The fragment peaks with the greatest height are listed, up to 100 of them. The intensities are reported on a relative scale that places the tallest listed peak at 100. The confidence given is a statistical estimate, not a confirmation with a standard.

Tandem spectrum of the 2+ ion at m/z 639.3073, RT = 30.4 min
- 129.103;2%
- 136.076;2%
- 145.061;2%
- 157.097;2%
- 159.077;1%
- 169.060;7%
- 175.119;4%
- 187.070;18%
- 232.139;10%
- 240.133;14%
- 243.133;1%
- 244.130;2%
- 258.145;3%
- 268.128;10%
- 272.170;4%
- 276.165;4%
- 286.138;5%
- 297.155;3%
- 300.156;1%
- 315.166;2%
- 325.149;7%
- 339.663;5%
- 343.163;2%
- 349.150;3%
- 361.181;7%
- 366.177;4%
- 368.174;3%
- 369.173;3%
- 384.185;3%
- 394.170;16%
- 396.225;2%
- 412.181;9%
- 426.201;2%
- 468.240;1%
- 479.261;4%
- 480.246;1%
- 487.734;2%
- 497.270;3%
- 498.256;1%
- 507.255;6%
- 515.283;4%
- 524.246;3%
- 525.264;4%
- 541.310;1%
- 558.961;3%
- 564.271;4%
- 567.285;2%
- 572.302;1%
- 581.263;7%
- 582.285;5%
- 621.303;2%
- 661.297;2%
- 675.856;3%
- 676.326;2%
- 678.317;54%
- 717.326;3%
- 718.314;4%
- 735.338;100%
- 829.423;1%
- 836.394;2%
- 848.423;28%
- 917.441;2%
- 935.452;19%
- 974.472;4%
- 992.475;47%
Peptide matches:
#1 EGVGSLGPGYEGR, probability 99%
Modified residues: none
Elemental formula: C54H84N16O20
Backbone bonds with an ion: 11 of 12
Protein: Immunoglobulin superfamily member 8 (IGSF8, Q969P0)
Taxon: Homo sapiens
Order not fixed by the main ion series: E1-G2
Explained peaks: GV-28 internal 129.10, immonium Y 136.08, GS internal 145.06, GV internal 157.10, a2 159.08, b2-18 169.06, y1 175.12, b2 187.07, y2 232.14, VGS internal 244.13, a3 258.15, b3-18 268.13, b3 286.14, a4 315.17, b4-18 325.15, y6^2+ 339.66, b4 343.16, y3 361.18, y7^2+ 368.17, b5-18 412.18, y10-18^2+ 487.73, y4 524.25, b6-18 525.26, y5 581.26, b7-18 582.29, y6-17 661.30, y6 678.32, y7-18 717.33, y7-17 718.31, y7 735.34, y8 848.42, b10 917.44, y9 935.45, y10-18 974.47, y10 992.48

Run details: Taxon: Homo sapiens. Fragmentation by HCD.